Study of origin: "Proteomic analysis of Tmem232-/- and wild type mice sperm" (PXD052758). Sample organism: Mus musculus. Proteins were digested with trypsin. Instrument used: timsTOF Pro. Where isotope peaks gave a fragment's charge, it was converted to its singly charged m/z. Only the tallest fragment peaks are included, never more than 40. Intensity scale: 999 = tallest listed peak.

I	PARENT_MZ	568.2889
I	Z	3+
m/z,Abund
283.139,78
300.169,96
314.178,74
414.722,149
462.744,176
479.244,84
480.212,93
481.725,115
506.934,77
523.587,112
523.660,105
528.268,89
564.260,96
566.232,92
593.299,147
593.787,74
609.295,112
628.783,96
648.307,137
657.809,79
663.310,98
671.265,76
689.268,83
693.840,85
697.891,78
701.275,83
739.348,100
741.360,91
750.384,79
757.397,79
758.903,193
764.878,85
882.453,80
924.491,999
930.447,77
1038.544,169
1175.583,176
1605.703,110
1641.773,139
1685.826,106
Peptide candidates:
1. WIDIHNPAT(-h2o)NEVVGR [0.25]
2. WIDIHNPATNE(-h2o)VVGR [0.10]
The doubt is over which residue is modified.
Neutral mass: 1701.845 Da
Marked peaks for the first candidate:
924.491: y(9)
758.903: y(14)++
1175.583: y(11)
462.744: y(9)++
1038.544: y(10)
628.783: b(11)-NH3++
564.260: b(10)-NH3++
300.169: b(2)
693.840: y(13)-NH3++
764.878: b(14)++
750.384: y(14)-NH3++
283.139: NPA internal
930.447: b(8)-NH3
314.178: y(3)-NH3